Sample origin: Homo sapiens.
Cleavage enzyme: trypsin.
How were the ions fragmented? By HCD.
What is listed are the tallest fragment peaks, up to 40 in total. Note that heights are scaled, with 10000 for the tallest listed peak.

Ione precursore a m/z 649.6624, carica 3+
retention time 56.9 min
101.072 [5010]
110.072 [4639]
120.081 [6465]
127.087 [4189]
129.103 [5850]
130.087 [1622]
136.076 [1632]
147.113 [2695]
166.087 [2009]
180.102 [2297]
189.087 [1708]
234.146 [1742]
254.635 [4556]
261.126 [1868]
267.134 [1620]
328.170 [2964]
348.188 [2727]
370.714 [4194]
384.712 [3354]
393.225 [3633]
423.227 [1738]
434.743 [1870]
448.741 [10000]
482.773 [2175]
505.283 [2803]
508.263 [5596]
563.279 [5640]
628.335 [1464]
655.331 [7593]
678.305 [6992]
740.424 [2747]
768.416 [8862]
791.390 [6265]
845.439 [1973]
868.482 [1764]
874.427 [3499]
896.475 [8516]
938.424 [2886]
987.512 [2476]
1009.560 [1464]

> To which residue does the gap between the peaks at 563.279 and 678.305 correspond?
Measured gap 115.026 versus residue mass 115.027: a match to aspartate (D).

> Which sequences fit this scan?
HRVDFLQLM(ox)IDSQNSK [0.99]

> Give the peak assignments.
147.113 [y1] | 234.146 [y2] | 348.188 [y3] | 563.279 [y5] | 678.305 [y6] | 791.390 [y7] | 938.424 [y8] | 508.263 [b4] | 254.635 [b4++] | 655.331 [b5] | 328.170 [b5++] | 768.416 [b6] | 384.712 [b6++] | 896.475 [b7] | 448.741 [b7++] | 1009.560 [b8] | 505.283 [b8++] | 129.103 [y1-H2O] | 130.087 [y1-NH3] | 166.087 [y3-NH3++] | 874.427 [y8-CH4SO] | 987.512 [y9-CH4SO] | 740.424 [a6] | 868.482 [a7] | 628.335 [prec-CH4SO+++] | 261.126 [LM(ox) internal] | 101.072 [imm(Q)] | 110.072 [imm(H)] | 120.081 [imm(F)]

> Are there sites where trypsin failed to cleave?
The enzyme failed to cut after R2, giving a count of 1.

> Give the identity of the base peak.
The peak at m/z 448.741 is assigned to b7++, which represents the first 7 residues (HRVDFLQ), charge 2+.

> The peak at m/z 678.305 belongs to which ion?
The peak at m/z 678.305 comes from y6, that is, the last 6 residues (DSQNSK), charge 1+.

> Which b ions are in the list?
b4, b5, b6, b7 and b8.